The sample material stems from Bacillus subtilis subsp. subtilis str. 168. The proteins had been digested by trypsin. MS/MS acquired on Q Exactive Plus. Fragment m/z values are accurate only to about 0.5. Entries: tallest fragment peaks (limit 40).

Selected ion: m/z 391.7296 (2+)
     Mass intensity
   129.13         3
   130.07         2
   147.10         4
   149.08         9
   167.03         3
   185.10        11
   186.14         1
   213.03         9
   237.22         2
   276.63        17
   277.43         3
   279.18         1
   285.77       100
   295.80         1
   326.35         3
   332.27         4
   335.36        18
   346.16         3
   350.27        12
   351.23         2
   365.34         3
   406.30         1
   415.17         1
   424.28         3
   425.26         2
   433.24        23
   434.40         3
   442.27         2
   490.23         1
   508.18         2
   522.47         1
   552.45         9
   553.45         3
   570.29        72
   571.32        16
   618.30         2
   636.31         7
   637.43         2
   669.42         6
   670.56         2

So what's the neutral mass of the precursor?
Take the m/z, subtract 1.00728, multiply what remains by 2, and you get 781.445 Da.

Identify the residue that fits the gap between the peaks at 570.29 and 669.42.
It works out to 99.13, which fits valine (V) (residue mass 99.07).

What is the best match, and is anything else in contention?
IVHSAQK
Reliability: firm, 99%
Other contenders: none close

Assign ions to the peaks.
129.13 is y1-H2O; 147.10 is y1; 185.10 is a2; 213.03 is b2; 276.63 is y5-H2O²⁺; 285.77 is y5²⁺; 332.27 is b3-H2O; 335.36 is y6²⁺; 346.16 is y3; 350.27 is b3; 351.23 is b3 M+1; 433.24 is y4; 434.40 is y4 M+1; 570.29 is y5; 571.32 is y5 M+1; 636.31 is b6; 637.43 is b6 M+1; 669.42 is y6; 670.56 is y6 M+1